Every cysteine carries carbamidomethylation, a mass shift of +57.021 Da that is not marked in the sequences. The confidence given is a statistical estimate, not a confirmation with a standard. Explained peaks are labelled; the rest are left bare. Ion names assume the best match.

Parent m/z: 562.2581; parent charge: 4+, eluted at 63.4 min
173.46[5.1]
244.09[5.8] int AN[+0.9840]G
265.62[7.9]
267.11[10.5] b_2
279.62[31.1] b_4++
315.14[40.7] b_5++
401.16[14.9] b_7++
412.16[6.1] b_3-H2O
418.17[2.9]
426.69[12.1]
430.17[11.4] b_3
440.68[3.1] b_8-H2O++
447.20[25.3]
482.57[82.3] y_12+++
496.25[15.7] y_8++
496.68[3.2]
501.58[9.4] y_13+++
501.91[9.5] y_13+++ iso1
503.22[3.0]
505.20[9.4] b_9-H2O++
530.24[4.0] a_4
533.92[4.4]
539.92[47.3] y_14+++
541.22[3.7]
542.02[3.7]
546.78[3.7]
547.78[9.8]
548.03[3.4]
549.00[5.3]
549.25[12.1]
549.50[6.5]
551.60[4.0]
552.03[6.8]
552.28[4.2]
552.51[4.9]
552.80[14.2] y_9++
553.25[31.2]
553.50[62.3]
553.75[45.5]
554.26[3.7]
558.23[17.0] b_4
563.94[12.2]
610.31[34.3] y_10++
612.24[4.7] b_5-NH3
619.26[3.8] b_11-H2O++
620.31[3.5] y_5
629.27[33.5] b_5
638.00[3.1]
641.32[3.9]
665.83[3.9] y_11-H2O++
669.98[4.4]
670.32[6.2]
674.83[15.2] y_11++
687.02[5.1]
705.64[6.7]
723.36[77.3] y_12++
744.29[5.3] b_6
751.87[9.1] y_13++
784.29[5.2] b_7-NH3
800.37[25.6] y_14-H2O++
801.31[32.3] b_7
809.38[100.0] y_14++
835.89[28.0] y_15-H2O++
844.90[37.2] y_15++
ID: HEYQAN[+0.9840]GPEDLNRTCIAEK
Probability: 99%
Explained intensity: 70% | Cleavages seen: 11 of 18 | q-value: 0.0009 | Observed mass: 2245.003 Da

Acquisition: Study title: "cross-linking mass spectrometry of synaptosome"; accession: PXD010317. Sample from Mus musculus. Cross-linking mass spectrometry with the MS-cleavable cross-linker DSSO was used to map protein-protein interactions and complex architecture in synaptosome and microsome fractions from mouse hippocampus and cerebellum. Each preparation was fractionated by strong cation exchange and the later, higher-charged fractions were analysed by LC-MS. Sample conditions: run type: fraction series; strain: C57BL/6; material: hippocampus; extract: synaptosome fraction; treatment: DSSO cross-linking; fraction: SCX fraction 18. Proteins were proteolysed with trypsin. Setup: LTQ Orbitrap Elite, CID.